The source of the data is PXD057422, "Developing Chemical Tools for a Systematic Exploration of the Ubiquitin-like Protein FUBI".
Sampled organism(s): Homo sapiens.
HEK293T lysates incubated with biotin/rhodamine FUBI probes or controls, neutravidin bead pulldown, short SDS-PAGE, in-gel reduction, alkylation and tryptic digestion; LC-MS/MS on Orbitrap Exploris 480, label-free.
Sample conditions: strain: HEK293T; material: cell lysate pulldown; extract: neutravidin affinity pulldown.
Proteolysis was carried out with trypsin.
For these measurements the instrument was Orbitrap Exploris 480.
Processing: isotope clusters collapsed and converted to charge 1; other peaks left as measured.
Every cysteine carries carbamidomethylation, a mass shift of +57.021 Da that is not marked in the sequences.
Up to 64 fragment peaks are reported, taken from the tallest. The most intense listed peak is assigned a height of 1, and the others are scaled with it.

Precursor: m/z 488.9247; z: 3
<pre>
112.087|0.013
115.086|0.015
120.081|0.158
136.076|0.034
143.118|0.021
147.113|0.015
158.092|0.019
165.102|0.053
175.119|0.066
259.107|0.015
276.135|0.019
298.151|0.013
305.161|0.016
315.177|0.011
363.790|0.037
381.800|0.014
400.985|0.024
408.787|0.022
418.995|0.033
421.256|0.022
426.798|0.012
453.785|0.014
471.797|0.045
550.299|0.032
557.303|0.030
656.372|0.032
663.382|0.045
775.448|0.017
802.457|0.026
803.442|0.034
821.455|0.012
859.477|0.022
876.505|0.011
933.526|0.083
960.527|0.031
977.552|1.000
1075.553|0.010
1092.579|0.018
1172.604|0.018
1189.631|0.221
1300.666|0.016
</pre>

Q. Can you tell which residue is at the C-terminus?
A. R (arginine).

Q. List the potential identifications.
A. FQPDTGRIEVFR
Probability correct: 0.99

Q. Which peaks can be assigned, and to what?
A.
- 175.12: y_1
- 421.26: y_3
- 550.30: y_4
- 663.38: y_5
- 876.51: y_7
- 977.55: y_8
- 1092.58: y_9
- 1189.63: y_10
- 276.14: b_2
- 158.09: y_1-NH3
- 305.16: y_2-NH3
- 802.46: y_6-NH3
- 859.48: y_7-NH3
- 960.53: y_8-NH3
- 1075.55: y_9-NH3
- 1172.60: y_10-NH3
- 1300.67: y_11-NH3
- 259.11: b_2-NH3
- 315.18: internal TGR
- 112.09: imm(R-NH3)
- 120.08: imm(F)

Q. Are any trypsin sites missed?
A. It contains 1, located after R7.